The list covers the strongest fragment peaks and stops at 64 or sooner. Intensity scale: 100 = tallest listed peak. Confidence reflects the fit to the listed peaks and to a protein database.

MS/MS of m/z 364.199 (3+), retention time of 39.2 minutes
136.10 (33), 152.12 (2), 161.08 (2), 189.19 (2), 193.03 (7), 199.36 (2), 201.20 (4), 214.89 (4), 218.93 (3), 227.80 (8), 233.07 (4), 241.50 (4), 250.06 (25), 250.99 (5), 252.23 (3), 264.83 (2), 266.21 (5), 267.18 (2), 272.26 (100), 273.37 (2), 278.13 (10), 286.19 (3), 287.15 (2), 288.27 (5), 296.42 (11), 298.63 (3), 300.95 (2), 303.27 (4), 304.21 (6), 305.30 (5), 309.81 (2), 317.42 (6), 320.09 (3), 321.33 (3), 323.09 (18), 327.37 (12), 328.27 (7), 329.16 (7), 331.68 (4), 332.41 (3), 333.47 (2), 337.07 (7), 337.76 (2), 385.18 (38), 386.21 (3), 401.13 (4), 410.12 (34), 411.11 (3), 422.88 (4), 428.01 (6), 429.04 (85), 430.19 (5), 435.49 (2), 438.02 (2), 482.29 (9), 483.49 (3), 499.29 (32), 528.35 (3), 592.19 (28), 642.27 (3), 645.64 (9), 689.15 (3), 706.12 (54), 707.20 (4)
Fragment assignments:
272.26,y2
385.18,y3
499.29,y4
250.06,y4^2
218.93,b2
429.04,b4
592.19,b5
296.42,b5^2
706.12,b6
410.12,b7^2
482.29,y4-NH3
323.09,y5-NH3^2 or y5-H2O^2
136.10,immonium Y
386.21,y3 iso1
430.19,b4 iso1
707.20,b6 iso1
Candidates:
#1 M[Oxidation]APLYNLPR [fairly confident, 90%]
Monoisotopic mass: 1089.5641 Da
Share of listed intensity explained: 71%
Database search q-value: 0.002

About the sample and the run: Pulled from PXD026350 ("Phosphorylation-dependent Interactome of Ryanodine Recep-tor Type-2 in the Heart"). This sample is of Mus musculus origin. Experimental condition: material: heart ventricle lysate. Proteins were digested with trypsin. Note that the data were acquired on LTQ Orbitrap Discovery with CID fragmentation. Expect fragment mass errors of up to 0.5 m/z.